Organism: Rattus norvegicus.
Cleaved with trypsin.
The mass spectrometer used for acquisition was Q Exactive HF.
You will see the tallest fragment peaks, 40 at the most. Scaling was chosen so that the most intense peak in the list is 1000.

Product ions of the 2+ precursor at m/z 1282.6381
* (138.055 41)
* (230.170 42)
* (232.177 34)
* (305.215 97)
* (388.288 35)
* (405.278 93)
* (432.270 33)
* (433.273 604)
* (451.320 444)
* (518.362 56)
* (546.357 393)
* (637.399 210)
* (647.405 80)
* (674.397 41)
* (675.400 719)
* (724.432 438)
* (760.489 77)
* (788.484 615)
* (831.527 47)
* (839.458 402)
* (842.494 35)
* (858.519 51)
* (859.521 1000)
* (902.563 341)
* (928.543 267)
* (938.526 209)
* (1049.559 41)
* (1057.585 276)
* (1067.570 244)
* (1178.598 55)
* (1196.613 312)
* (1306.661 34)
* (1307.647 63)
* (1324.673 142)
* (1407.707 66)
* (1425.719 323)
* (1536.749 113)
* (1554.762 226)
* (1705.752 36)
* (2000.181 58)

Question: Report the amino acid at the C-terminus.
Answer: Lysine, symbol K.

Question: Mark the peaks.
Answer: intact tag 305.22, a1+ 405.28, b1+ 433.27, y1+ 451.32, a2+ 518.36, b2+ 546.36, y2+ 637.40, a3+ 647.41, b3+ 675.40, y3+ 724.43, a4+ 760.49, b4+ 788.48, a5+ 831.53, y4+ 839.46, b5-NH3+ 842.49, b5+ 859.52, y5+ 938.53, y6-H2O+ 1049.56, y6+ 1067.57, y7-H2O+ 1178.60, y7+ 1196.61, y8-H2O+ 1306.66, y8-NH3+ 1307.65, y8+ 1324.67, y9-H2O+ 1407.71, y9+ 1425.72, y10-H2O+ 1536.75, y10+ 1554.76, y11+ 1705.75

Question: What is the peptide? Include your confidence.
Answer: (tmtpro)-QLELAC(triox)ETQEEVDSWK(tmtpro) (highly likely, 90%)

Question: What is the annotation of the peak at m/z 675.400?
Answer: At m/z 675.400: b3+, corresponding to the first 3 residues (QLE), charge 1+.

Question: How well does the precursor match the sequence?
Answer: Theory gives m/z 1282.6377; the error is then +0.3 ppm.

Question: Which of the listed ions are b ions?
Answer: b1, b2, b3, b4 and b5.